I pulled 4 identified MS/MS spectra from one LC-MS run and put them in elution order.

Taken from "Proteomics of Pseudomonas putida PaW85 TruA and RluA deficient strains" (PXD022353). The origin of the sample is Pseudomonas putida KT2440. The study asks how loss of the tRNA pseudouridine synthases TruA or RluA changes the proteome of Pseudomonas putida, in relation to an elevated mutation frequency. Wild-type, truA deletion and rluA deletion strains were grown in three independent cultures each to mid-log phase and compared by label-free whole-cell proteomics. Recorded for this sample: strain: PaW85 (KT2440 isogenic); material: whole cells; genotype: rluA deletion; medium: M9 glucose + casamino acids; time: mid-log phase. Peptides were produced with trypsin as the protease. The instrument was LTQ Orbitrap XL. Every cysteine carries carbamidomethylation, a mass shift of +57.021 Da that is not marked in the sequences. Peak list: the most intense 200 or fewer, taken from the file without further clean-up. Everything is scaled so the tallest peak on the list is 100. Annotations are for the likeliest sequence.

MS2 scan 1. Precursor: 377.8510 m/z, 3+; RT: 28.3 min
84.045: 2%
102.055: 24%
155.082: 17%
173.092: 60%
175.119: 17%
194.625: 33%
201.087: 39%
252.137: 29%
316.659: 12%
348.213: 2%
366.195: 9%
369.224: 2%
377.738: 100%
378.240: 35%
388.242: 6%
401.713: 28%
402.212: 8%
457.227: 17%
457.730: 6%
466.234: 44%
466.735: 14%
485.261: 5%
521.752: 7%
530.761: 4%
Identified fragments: y1 at 175.119; y6 2+ at 316.659; y7 2+ at 366.195; y8 2+ at 401.713; y9 2+ at 466.234; b2 at 201.087; y9-H2O 2+ at 457.227; a1 at 102.055; a2 at 173.092; immonium E-H2O at 84.045; y8 2+ M+1 at 402.212; y9-H2O 2+ M+1 at 457.730; y9 2+ M+1 at 466.735
Assignment: EAEAVTAGNNR, 95%
Precursor mass error: -0.4 ppm | Bonds covered: 5 of 10 | Species: Pseudomonas putida | Order not shown by the fragments: E1-A2, T6-N10

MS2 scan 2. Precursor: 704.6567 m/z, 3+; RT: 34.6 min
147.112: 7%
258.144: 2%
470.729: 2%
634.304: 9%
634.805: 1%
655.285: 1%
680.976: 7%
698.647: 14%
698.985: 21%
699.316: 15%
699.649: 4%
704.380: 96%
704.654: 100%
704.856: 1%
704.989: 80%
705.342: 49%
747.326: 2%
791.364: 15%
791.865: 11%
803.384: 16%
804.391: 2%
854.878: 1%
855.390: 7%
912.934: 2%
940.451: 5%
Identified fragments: y1 at 147.112; y7 at 803.384; y8 at 940.451; y8 2+ at 470.729; y11 2+ at 634.304; y14 2+ at 791.364; y16 2+ at 912.934; y18 3+ at 680.976; b12 2+ at 655.285; b16 2+ at 854.878; y2-H2O at 258.144; y13-NH3 2+ at 747.326; precursor-H2O 3+ at 698.647; precursor-NH3 3+ at 698.985; precursor 3+ at 704.654; y11 2+ M+1 at 634.805; precursor-NH3 3+ M+1 at 699.316; precursor-NH3 3+ M+2 at 699.649; precursor 3+ M+1 at 704.989; y14 2+ M+1 at 791.865; y7 M+1 at 804.391
Assignment: ASEDKAQDAQQHAEQAQEK, 90%
Precursor mass error: -1.6 ppm | Bonds covered: 8 of 18 | Species: Pseudomonas putida | Order not shown by the fragments: S2-E3, D4-K5, A6-D8, A9-Q11, A13-A16, Q17-E18

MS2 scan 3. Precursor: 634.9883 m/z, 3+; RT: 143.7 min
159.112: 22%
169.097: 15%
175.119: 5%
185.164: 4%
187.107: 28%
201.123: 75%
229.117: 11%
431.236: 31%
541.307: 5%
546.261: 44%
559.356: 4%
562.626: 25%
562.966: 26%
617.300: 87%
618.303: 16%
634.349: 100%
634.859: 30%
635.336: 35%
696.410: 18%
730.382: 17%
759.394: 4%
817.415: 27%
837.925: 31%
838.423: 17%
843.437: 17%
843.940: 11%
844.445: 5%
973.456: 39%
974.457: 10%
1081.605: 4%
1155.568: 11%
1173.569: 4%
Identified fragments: y1 at 175.119; y4 at 431.236; y5 at 546.261; y6 at 617.300; y7 at 730.382; y8 at 817.415; y16 2+ at 837.925; b2 at 229.117; b9 at 973.456; b11 at 1173.569; b11-H2O at 1155.568; a2 at 201.123; y6 M+1 at 618.303; y16 2+ M+1 at 838.423; b9 M+1 at 974.457
Assignment: DITSEREAALSLADANAR, 90%
Precursor mass error: -0.6 ppm | Bonds covered: 8 of 17 | Species: Pseudomonas putida | Order not shown by the fragments: D1-I2, T3-A9, A15-A17

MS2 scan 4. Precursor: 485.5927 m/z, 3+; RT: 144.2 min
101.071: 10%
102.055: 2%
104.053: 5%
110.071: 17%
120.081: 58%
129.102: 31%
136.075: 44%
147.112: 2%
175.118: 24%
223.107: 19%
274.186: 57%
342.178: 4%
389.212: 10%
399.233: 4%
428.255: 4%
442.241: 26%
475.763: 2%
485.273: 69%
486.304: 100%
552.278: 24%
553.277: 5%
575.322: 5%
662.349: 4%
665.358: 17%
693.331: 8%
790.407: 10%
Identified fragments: y1 at 175.118; y2 at 274.186; y3 at 389.212; y4 at 552.278; y5 at 665.358; b4 at 428.255; b5 at 575.322; b6 at 662.349; b7 at 790.407; immonium Q at 101.071; immonium E at 102.055; immonium F at 120.081; immonium Y at 136.075; y4 M+1 at 553.277
Assignment: KGLEFSQIYDVR, 99%
Precursor mass error: -0.2 ppm | Bonds covered: 8 of 11 | Species: Pseudomonas putida | Order not shown by the fragments: K1-E4